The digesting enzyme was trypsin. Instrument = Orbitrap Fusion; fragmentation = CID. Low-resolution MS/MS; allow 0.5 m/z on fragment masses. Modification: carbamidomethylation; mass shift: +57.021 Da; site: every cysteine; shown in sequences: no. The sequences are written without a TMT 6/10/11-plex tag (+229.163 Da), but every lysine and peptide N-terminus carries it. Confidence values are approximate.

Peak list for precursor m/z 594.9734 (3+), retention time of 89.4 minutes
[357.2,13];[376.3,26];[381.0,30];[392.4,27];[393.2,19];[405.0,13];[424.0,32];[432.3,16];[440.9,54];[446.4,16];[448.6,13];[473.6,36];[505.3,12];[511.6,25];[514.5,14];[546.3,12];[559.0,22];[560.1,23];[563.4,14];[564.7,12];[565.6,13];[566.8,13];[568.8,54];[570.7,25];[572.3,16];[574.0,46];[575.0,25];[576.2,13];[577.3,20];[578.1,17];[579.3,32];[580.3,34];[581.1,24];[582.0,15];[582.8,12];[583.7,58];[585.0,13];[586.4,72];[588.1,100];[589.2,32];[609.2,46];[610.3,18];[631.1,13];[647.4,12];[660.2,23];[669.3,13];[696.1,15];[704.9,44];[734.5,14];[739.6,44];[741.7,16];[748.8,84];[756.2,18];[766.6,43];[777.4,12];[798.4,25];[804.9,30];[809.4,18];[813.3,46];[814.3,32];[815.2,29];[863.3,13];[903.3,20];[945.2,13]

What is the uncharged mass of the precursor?
Subtract 1.00728 from the m/z and multiply the result by 3: 1781.898 Da.

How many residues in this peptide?
12 residues in total.

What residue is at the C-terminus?
R (arginine).

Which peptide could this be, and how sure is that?
  YTDRDFYFASIR (0.95)

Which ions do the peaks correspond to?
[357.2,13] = y3-H2O;[376.3,26] = ?;[381.0,30] = ?;[392.4,27] = ?;[393.2,19] = ?;[405.0,13] = ?;[424.0,32] = ?;[432.3,16] = ?;[440.9,54] = b5 2+;[446.4,16] = y4;[448.6,13] = ?;[473.6,36] = ?;[505.3,12] = ?;[511.6,25] = ?;[514.5,14] = b6 2+;[546.3,12] = ?;[559.0,22] = ?;[560.1,23] = ?;[563.4,14] = ?;[564.7,12] = ?;[565.6,13] = ?;[566.8,13] = ?;[568.8,54] = ?;[570.7,25] = ?;[572.3,16] = ?;[574.0,46] = ?;[575.0,25] = ?;[576.2,13] = ?;[577.3,20] = ?;[578.1,17] = ?;[579.3,32] = ?;[580.3,34] = ?;[581.1,24] = ?;[582.0,15] = ?;[582.8,12] = ?;[583.7,58] = ?;[585.0,13] = ?;[586.4,72] = ?;[588.1,100] = y9 2+;[589.2,32] = ?;[609.2,46] = b3;[610.3,18] = b3 isotope;[631.1,13] = ?;[647.4,12] = ?;[660.2,23] = ?;[669.3,13] = b8 2+;[696.1,15] = y11 2+ or b9-H2O 2+;[704.9,44] = b9 2+;[734.5,14] = ?;[739.6,44] = ?;[741.7,16] = ?;[748.8,84] = b10 2+;[756.2,18] = ?;[766.6,43] = ?;[777.4,12] = ?;[798.4,25] = ?;[804.9,30] = b11 2+;[809.4,18] = ?;[813.3,46] = ?;[814.3,32] = ?;[815.2,29] = ?;[863.3,13] = ?;[903.3,20] = ?;[945.2,13] = ?

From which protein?
Mitochondrial ribosome and complex I assembly factor AltMIEF1 (MIEF1, L0R8F8), residues 25 to 36.

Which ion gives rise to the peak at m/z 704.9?
Ion: b9 2+. m/z: 704.9. Corresponds to the first 9 residues (YTDRDFYFA), charge 2+.